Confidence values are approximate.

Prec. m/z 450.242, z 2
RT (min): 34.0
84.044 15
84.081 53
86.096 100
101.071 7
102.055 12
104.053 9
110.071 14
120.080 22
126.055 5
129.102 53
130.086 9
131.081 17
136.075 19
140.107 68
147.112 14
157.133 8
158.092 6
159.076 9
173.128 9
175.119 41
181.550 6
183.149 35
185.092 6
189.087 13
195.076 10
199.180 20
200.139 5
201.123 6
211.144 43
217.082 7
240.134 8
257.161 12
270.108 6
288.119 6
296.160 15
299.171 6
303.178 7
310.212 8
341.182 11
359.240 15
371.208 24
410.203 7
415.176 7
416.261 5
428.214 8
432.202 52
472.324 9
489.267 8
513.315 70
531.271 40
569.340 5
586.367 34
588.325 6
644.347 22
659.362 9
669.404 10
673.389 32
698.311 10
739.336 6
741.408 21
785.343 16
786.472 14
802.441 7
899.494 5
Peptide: SAPLVPC[Carbamidomethyl]R, 0.99
Modifications: carbamidomethylation on C7
Monoisotopic mass: 898.4695 Da
Backbone bonds with an ion: 4 of 7
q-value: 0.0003
Protein match: Solute carrier family 22 member 3 (SLC22A3, O75751)
Location: 121-128
Protein's organism: Homo sapiens
Precursor neutral mass: 898.469 Da
Stretches of unproven order: S1-A2, P3-L4, P6-C7
Annotated peaks:
86.096: imm(L/I)
131.081: a2
158.092: y1-NH3
159.076: b2
175.119: y1
310.212: internal PLV
371.208: y6(2+)
415.176: y3-NH3
432.202: y3
531.271: y4
741.408: y6
Further peaks fit a co-eluting peptide: ETGVPIAGR [z=2] - b3 288.119, y3 303.178, y4 416.261, y5 513.315, y7 669.404

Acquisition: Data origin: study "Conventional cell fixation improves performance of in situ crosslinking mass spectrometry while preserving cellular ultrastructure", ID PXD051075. The study's record names Escherichia coli and Homo sapiens. Recorded for this sample: strain: A549; material: cells; treatment: 4% formaldehyde fixation; dose: 1 mM labeling reagent; time: 30 min labeling; medium: Ham's F-12K with 10% FBS. Peptides were produced with trypsin as the protease. Run on Orbitrap Eclipse, fragmented with HCD.